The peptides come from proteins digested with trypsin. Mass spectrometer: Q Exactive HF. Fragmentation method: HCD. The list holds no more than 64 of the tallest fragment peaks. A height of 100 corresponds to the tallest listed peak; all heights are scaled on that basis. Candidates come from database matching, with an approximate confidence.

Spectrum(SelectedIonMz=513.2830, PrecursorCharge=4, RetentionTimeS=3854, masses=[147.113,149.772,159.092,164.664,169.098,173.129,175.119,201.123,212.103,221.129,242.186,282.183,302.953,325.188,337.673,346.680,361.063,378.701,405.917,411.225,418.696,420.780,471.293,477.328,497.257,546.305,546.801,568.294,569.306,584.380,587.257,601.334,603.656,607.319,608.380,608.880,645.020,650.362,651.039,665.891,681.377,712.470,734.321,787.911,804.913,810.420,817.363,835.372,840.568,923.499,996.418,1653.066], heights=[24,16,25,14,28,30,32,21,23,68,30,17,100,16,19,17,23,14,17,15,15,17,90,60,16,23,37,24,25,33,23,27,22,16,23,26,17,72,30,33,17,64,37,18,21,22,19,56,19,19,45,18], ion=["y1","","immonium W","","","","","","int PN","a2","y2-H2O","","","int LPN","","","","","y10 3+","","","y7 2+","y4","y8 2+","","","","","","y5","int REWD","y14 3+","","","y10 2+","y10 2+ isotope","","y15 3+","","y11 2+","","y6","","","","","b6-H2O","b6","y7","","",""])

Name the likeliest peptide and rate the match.
1. TFREWDFDLKKLPNIK | 99%

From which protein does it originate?
Translation machinery-associated protein 16 (TMA16, Q96EY4), residues 142 to 157.

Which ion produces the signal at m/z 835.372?
The peak at m/z 835.372 belongs to b6, i.e. the first 6 residues (TFREWD), charge 1+.

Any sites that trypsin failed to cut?
The number of missed sites is 3: after R3, K10 and K11.

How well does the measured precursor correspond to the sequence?
Calculation gives m/z 513.2835, hence an error of -0.9 ppm.